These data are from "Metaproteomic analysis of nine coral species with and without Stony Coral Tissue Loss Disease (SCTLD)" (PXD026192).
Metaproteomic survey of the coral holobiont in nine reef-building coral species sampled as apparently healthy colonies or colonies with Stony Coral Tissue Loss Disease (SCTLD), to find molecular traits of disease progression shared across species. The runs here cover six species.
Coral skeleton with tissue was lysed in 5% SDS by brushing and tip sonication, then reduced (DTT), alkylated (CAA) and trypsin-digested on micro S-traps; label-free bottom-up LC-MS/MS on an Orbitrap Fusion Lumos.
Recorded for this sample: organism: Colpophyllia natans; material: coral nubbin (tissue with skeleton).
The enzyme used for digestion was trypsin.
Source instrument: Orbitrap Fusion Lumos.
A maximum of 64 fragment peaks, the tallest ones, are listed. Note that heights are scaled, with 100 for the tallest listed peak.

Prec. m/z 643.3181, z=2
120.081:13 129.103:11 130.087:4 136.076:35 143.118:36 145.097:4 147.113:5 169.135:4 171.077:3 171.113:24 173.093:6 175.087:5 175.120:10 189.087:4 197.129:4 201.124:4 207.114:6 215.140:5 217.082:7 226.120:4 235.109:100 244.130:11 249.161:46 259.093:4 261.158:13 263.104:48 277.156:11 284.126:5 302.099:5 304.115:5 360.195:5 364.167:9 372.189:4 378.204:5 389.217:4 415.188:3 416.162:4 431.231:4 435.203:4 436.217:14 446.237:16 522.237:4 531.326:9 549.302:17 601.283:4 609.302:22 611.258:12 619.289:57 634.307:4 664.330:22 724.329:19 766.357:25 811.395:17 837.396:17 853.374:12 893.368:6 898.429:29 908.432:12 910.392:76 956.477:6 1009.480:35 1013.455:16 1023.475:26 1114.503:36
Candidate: YITAAFPSAC(cam)GK
Confidence: very high
PTMs: carbamidomethylation on C10
Monoisotopic mass: 1284.6173 Da
Mass error: +3.4 ppm
Bonds covered: 9 of 11
Precursor neutral mass: 1284.622 Da
Order not shown by the fragments: Y1-I2, C10-G11
Assigned peaks: y1 = 147.113, y3 = 364.167, y4 = 435.203, y5 = 522.237, y6 = 619.289, y7 = 766.357, y8 = 837.396, y9 = 908.432, y10 = 1009.480, b2 = 277.156, b3 = 378.204, y1-18 = 129.103, y1-17 = 130.087, y6-18 = 601.283, b3-18 = 360.195, b4-18 = 431.231, a2 = 249.161, p-18^2+ = 634.307, internal TAA-18 = 226.120, internal TAA = 244.130, internal PSAC(cam) = 416.162, immonium F = 120.081, immonium Y = 136.076